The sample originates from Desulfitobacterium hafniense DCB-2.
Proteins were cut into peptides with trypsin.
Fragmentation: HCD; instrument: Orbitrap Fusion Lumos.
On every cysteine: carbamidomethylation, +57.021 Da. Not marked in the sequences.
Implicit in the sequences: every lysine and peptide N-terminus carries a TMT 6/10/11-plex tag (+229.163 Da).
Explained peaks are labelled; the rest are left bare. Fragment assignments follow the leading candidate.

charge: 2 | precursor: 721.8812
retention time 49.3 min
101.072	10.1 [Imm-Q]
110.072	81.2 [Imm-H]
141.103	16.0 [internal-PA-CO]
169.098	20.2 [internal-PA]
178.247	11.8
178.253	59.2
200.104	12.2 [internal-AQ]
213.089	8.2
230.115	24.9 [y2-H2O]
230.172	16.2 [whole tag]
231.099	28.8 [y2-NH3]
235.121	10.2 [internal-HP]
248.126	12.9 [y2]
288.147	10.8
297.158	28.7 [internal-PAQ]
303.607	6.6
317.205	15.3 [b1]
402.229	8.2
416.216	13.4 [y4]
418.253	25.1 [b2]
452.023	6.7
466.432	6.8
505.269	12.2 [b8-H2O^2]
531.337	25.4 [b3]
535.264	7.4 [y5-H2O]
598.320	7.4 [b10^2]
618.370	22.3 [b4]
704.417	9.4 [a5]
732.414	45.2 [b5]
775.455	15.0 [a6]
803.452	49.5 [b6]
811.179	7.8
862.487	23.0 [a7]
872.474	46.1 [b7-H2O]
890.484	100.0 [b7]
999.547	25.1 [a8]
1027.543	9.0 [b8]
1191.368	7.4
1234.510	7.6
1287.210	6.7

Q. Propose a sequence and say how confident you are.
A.
1. STISNASHPAQT, 0.99

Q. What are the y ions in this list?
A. y2 and y4.

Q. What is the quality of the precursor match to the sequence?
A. The m/z calculates to 721.8755, so the error is +7.9 ppm.